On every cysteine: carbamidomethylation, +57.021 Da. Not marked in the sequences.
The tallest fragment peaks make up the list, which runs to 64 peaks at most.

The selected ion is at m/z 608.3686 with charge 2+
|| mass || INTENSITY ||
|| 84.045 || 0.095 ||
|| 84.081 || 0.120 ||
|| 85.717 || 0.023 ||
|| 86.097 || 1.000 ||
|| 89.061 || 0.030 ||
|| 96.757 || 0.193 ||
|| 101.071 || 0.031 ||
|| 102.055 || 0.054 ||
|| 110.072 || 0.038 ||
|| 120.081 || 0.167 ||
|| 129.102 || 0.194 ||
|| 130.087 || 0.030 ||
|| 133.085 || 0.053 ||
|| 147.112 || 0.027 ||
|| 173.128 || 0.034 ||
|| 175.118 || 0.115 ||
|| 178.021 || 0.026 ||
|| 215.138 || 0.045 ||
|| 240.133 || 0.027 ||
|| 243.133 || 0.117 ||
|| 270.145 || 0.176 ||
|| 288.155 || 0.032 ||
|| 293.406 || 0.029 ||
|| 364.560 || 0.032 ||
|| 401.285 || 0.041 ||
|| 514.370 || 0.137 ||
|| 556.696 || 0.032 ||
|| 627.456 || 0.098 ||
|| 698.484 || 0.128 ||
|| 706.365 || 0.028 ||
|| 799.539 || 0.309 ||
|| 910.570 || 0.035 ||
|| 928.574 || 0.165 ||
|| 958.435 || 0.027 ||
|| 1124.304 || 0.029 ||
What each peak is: 84.045 [imm E-H2O] | 86.097 [imm L/I] | 102.055 [imm E] | 175.118 [y1] | 215.138 [int. IE-CO] | 243.133 [int. IE] | 270.145 [b3-H2O] | 288.155 [b3] | 401.285 [y3] | 514.370 [y4] | 627.456 [y5] | 698.484 [y6] | 799.539 [y7] | 910.570 [y8-H2O] | 928.574 [y8]
Best hit: SSIETAILLLR (confidence 99%)
Modifications: none | Monoisotopic mass: 1214.7234 Da | Matched intensity: 69% | Bonds covered: 7 of 10 | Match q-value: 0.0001 | Protein: T-complex protein 1 subunit gamma (TRIADDRAFT_50033, B3RS97) | Position in protein: 506-516 | Observed mass: 1214.723 Da | Residues the ladder does not order: S1-I3

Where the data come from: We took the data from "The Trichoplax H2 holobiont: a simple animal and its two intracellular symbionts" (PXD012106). In terms of species, the sample is from Trichoplax sp. H2. Sample details: material: whole animals. Enzymatic digestion was performed using trypsin. Acquisition details: instrument Q Exactive, fragmentation HCD.